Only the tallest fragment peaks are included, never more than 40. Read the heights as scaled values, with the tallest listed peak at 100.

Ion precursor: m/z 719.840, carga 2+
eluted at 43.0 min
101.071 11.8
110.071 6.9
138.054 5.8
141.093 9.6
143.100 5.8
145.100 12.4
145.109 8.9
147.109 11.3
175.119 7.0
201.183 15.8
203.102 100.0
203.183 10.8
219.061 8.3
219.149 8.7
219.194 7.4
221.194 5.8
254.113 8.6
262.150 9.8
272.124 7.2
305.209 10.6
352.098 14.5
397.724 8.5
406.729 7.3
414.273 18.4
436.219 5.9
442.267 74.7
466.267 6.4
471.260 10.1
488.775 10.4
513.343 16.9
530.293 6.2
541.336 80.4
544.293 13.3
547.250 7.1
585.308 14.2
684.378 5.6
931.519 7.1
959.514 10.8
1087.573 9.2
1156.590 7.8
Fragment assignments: 203.102: y2 +PS | 352.098: y3 +C(+45.99) | 442.267: b1 +(+304.21)-H | 541.336: b2 +V | 406.729: b5(2+) +PSS | 959.514: b6 +F | 1087.573: b7 +Q | 544.293: b7(2+) | 397.724: b5-18(2+) | 471.260: b6-18(2+) | 414.273: a1 | 513.343: a2 | 931.519: a6 | 254.113: internal PSS-18 | 272.124: internal PSS | 547.250: internal PSSFQ | 101.071: imm(Q) | 110.071: imm(H) | 305.209: cleaved tag
Candidates:
1. (+304.21)-HVPSSFQC(+45.99)PS | 0.99
Intensity explained: 70% | Precursor neutral mass: 1437.665 Da

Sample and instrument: The sample analysed here came from Triticum aestivum. Flag leaf protein extracted in SDS buffer, chloroform/methanol precipitated, trypsin digested, reduced/alkylated (TCEP/MMTS), iTRAQ 8-plex labelled and pooled; high-pH C18 fractionation into 12 fractions; nanoLC C18 on Q Exactive HF, data-dependent MS/MS. Recorded for this sample: strain: near-isogenic line pair qDSI.4B.1-8; material: flag leaf; time: 7 days after anthesis; fraction: 8. Digestion enzyme: trypsin. Acquisition instrument: Q Exactive HF.